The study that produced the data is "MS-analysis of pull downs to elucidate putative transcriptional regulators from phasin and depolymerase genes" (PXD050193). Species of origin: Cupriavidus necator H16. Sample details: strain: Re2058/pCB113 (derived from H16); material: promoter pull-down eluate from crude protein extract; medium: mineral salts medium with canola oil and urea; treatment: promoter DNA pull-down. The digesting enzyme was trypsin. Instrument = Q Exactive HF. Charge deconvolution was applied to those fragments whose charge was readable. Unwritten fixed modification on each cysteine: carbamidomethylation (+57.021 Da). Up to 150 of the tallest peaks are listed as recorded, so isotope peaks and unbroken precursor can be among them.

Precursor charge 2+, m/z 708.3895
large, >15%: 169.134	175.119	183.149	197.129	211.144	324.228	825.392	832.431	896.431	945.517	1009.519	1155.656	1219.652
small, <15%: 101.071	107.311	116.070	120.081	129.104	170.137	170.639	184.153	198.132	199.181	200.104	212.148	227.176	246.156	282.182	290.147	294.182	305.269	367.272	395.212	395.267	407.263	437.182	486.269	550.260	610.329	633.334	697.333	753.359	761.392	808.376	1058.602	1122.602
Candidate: PVPLLAQFLM(ox)DR [99%]
Modifications: oxidation on M10
Error: +0.1 ppm
Share of listed intensity explained: 96%
Bonds covered: 9 of 11
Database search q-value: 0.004
From protein: Probable cytosol aminopeptidase (pepA, Q0K7F5)
Residues: 499-510
Taxon: Cupriavidus necator
Observed mass: 1414.764 Da
Peaks accounted for:
- PL-CO internal, 183.149
- a2, 169.134
- PL internal, 211.144
- y10-CH4SO, 1155.656
- b2, 197.129
- y7, 896.431
- y8, 1009.519
- PLL internal, 324.228
- y1, 175.119
- y8-CH4SO, 945.517
- y7-CH4SO, 832.431
- y10, 1219.652
- y6, 825.392
- PLLA internal, 395.267
- y9, 1122.602
- y5, 697.333
- y9-CH4SO, 1058.602
- y6-CH4SO, 761.392
- PL internal 13C, 212.148
- PL-CO internal 13C, 184.153
- a2 13C, 170.137
- y5-CH4SO, 633.334
- b3, 294.182
- LL-CO internal, 199.181
- immonium F, 120.081
- b4, 407.263
- y3, 437.182
- y10++, 610.329
- y2, 290.147
- immonium Q, 101.071
- y4-CH4SO, 486.269
- LL internal, 227.176
- AQ internal, 200.104
- b2 13C, 198.132